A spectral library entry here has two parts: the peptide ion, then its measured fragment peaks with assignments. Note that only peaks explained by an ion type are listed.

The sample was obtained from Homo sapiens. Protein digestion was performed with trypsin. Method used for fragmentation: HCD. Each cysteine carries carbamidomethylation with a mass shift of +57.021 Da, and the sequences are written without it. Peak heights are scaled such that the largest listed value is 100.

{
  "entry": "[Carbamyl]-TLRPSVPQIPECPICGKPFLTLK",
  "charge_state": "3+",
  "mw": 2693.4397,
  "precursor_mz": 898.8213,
  "ms2": [[1035.593,100,"b9"],[830.433,66,"y14^2"],[697.400,59,"b6"],[922.510,57,"b8"],[1659.861,40,"y14"],[1273.734,34,"y11"],[387.133,24,"internal-PEC"],[226.119,21,"internal-PQ"],[717.386,19,"y12^2"],[637.371,18,"y11^2"],[1007.601,18,"a9"],[1063.595,15,"y9"],[1261.691,13,"b11"],[1421.719,13,"b12"],[718.446,12,"y6"],[903.571,10,"y8"],[227.102,8,"internal-PE"],[1434.780,7,"y12 iso1"],[414.245,7,"b3"],[1433.768,7,"y12"],[260.196,6,"y2"],[518.302,6,"b9^2"],[461.758,6,"b8^2"],[397.728,6,"b7^2"],[361.245,6,"y3"],[893.149,6,"precursor-NH3^3"],[339.202,5,"internal-PQI"]]
}
Match probability: 99%

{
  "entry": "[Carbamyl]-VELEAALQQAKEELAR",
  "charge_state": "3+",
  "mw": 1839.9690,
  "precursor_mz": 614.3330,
  "ms2": [[617.325,100,"y5"],[785.434,54,"y14^2"],[488.283,46,"y4"],[101.071,38,"imm. Q"],[664.370,37,"y12^2"],[314.171,30,"internal-LEA"],[745.419,27,"y6"],[385.208,26,"b3"],[514.250,26,"b4"],[628.853,24,"y11^2"],[175.119,24,"y1"],[359.240,24,"y3"],[816.458,22,"y7"],[944.516,22,"y8"],[728.891,22,"y13^2"],[246.156,21,"y2"],[593.333,17,"y10^2"],[102.055,15,"imm. E"],[272.124,15,"b2"],[1072.578,14,"y9"]]
}
Match probability: 99%